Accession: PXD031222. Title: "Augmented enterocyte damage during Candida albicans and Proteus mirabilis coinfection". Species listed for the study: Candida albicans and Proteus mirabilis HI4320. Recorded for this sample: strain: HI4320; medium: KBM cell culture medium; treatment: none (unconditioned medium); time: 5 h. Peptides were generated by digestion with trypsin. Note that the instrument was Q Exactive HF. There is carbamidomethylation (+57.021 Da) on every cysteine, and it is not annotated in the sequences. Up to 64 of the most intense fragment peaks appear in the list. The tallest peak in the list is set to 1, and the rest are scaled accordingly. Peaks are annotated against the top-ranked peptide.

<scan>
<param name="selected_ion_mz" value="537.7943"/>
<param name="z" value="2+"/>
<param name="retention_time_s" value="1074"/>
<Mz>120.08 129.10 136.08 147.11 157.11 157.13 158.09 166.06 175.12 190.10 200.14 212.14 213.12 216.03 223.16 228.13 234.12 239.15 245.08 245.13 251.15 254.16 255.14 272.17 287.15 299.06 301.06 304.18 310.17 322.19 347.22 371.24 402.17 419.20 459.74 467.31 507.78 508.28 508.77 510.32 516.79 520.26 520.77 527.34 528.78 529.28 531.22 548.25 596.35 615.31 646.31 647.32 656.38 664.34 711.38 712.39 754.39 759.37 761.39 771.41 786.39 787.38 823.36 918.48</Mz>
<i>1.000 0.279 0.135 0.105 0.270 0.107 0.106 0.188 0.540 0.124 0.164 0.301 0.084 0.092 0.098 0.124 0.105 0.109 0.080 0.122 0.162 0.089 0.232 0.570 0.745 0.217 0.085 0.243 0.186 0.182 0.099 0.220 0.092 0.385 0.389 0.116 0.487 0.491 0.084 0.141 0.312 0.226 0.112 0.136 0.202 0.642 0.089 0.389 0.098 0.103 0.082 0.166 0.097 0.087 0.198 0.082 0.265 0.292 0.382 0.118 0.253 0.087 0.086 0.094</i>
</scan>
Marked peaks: [(175.12, "y1"), (272.17, "y2"), (527.34, "y4"), (656.38, "y5"), (771.41, "y6"), (304.18, "b2"), (419.20, "b3"), (548.25, "b4"), (647.32, "b5"), (157.11, "y1-H2O"), (158.09, "y1-NH3"), (254.16, "y2-H2O"), (255.14, "y2-NH3"), (510.32, "y4-NH3"), (754.39, "y6-NH3"), (287.15, "b2-NH3"), (402.17, "b3-NH3"), (531.22, "b4-NH3"), (786.39, "b6-NH3"), (528.78, "precursor-H2O^2+"), (529.28, "precursor-NH3^2+"), (245.08, "int(DE)"), (120.08, "Imm-F")]
Possible peptides:
#1 FRDEVRPR (confident)
PTMs: none
Error: +0.9 ppm
Matched intensity: 49%
Bond coverage: 6 of 7
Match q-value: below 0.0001
Source protein: Proline--tRNA ligase (proS, B4F249)
Organism: Proteus mirabilis
Measured neutral mass: 1073.574 Da
Residues the ladder does not order: F1-R2